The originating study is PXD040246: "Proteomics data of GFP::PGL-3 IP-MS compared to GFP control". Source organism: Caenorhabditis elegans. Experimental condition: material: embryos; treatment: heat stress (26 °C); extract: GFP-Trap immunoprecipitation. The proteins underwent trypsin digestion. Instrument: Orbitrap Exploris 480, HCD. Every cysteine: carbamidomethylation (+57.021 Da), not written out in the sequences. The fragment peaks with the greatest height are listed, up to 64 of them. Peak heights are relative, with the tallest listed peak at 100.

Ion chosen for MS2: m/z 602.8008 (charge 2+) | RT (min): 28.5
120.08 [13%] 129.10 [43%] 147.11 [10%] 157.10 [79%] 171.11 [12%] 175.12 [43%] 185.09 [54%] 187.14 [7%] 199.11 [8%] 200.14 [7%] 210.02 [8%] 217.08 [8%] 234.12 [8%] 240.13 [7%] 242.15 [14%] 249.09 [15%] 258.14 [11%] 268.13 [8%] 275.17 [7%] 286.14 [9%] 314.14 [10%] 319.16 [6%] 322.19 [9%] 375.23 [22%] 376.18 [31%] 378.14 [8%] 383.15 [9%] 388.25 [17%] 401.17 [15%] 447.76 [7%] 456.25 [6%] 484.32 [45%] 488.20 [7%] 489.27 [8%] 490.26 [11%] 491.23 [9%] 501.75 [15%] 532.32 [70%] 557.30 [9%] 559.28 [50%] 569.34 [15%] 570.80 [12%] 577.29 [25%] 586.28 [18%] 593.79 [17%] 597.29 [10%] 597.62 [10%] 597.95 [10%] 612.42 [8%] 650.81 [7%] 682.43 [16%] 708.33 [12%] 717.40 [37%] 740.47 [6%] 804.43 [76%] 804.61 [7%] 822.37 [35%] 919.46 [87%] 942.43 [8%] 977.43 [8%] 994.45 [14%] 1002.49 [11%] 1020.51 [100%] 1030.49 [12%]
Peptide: SPTDSNAPIFR (99%)
Explained intensity: 58%
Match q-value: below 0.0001
From protein: RNA-directed RNA polymerase (rrf-1, G5ECM1)
Neutral mass: 1203.587 Da
Fragment ions: 120.08 immonium F, 157.10 a2, 171.11 internal PT-CO, 175.12 y1, 185.09 b2, 199.11 internal PT, 217.08 internal TD, 258.14 a3, 268.13 b3-H2O, 286.14 b3, 314.14 internal PTD, 322.19 y2, 383.15 b4-H2O, 401.17 b4, 488.20 b5, 501.75 y9-H2O²⁺, 532.32 y4, 559.28 y10²⁺, 593.79 precursor-H2O²⁺, 717.40 y6, 804.43 y7, 919.46 y8, 1002.49 y9-H2O, 1020.51 y9